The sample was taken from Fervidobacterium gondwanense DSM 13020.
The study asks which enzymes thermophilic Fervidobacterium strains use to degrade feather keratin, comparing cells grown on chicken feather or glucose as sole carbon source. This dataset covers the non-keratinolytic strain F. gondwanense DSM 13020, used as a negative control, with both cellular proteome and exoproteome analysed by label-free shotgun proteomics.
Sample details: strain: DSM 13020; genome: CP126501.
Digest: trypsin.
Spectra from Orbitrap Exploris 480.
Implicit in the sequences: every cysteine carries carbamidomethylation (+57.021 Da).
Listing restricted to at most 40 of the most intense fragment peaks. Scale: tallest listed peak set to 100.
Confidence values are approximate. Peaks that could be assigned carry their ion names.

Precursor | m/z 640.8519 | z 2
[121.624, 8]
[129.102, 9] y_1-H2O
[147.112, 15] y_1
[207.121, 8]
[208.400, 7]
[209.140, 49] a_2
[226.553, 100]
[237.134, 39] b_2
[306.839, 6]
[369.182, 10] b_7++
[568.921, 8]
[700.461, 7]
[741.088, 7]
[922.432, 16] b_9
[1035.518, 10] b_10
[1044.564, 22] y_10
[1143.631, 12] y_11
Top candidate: HVDTQGVGQLVK
Reliability: 0.99
Modifications: none; Elemental formula: C55H93N17O18; Precursor error: +0.6 ppm; Share of listed intensity explained: 55%; Protein: Pyruvate, phosphate dikinase (SAMN02745226_00613, A0A1M7S7Q3); Organism: Fervidobacterium gondwanense; Observed mass: 1279.689 Da; Order not shown by the fragments: D3-V7, G8-Q9